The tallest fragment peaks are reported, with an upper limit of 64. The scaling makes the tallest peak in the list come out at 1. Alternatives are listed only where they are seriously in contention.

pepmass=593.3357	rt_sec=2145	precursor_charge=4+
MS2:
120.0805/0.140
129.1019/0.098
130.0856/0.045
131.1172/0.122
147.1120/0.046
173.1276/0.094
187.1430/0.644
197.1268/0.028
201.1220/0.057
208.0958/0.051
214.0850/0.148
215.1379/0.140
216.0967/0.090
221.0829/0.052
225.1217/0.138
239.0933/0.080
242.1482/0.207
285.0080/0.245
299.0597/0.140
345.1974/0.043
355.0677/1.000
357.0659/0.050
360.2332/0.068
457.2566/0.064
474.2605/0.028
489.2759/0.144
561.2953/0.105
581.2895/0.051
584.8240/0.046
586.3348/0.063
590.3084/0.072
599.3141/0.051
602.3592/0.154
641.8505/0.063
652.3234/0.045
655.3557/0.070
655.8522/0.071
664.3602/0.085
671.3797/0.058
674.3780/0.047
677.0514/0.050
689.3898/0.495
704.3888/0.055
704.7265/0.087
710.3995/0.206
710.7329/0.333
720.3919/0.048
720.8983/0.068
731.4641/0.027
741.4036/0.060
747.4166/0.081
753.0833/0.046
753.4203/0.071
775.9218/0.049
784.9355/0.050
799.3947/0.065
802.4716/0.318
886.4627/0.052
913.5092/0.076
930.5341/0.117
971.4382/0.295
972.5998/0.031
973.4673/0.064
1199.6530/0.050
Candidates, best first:
1. LQTVTREKEELLQLSIERGK: confident, 99%
Modified residues: none | Error: -6.0 ppm | Explained intensity: 40% | Cleavages seen: 10 of 19 | Species: Homo sapiens | Precursor neutral mass: 2369.314 Da
Assignments: 129.10 y1-18; 130.09 y1-17; 147.11 y1; 225.12 b2-17; 242.15 b2; 345.20 y6(2+); 360.23 y3; 457.26 y8-17(2+); 489.28 y4; 602.36 y5; 655.36 b11-18(2+); 655.85 b11-17(2+); 664.36 b11(2+); 671.38 y6-18; 689.39 y6; 710.40 y18(3+); 710.73 y18(3+) isotope; 720.90 b12(2+); 753.08 y19(3+); 753.42 y19(3+) isotope; 775.92 b13-18(2+); 784.94 b13(2+); 802.47 y7; 913.51 y8-17; 930.53 y8

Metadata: Source species: Homo sapiens. For digestion, trypsin was used. The fragments were produced by HCD.